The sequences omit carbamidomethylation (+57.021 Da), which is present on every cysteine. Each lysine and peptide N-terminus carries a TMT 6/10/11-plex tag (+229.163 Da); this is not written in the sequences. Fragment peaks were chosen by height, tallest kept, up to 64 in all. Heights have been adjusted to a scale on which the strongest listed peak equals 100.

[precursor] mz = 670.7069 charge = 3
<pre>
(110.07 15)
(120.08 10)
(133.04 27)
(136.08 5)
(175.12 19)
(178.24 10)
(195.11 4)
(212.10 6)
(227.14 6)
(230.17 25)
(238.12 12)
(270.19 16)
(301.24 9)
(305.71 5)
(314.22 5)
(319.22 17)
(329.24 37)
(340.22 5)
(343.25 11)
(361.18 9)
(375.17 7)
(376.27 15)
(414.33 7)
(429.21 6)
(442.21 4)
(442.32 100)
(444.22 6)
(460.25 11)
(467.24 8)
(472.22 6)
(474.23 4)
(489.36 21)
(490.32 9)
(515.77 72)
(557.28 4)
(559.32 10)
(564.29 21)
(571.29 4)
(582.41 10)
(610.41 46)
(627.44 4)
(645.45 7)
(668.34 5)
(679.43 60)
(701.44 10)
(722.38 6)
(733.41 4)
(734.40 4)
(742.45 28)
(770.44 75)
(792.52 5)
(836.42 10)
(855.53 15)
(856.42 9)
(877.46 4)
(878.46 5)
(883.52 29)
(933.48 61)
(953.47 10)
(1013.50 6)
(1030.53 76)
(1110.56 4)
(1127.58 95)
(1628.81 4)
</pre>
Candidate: VIPACLPPPNYVVADR
Assignment confidence: 99%
Also possible: none close
Modifications: only the fixed ones
Formula: C89[13C]4H149N22[15N]O24S
Calculated mass: 2009.0971 Da
Error: +0.9 ppm
Bond coverage: 13 of 15
Organism: Felis catus
Identified fragments:
- immonium C(cam), 133.04
- immonium Y, 136.08
- y1, 175.12
- int PP, 195.11
- int PN, 212.10
- intact tag, 230.17
- a1, 301.24
- b1, 329.24
- y3, 361.18
- int PNY, 375.17
- a2, 414.33
- int IPAC, 442.21
- b2, 442.32
- y4, 460.25
- y8²⁺, 467.24
- int PPNY, 472.22
- int PNYV, 474.23
- y9²⁺, 515.77
- y5, 559.32
- y10²⁺, 564.29
- int PPNYV, 571.29
- a4, 582.41
- b4, 610.41
- int PPPNYV, 668.34
- y6, 722.38
- a5, 742.45
- b5, 770.44
- y7, 836.42
- a6, 855.53
- b6, 883.52
- y8, 933.48
- y9-NH3, 1013.50
- y9, 1030.53
- y10-NH3, 1110.56
- y10, 1127.58

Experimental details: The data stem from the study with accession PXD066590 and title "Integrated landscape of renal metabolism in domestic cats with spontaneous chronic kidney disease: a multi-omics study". Organism: Felis catus. The sample: material: kidney cortex. Proteolysis: trypsin. Spectra from Orbitrap Fusion Lumos.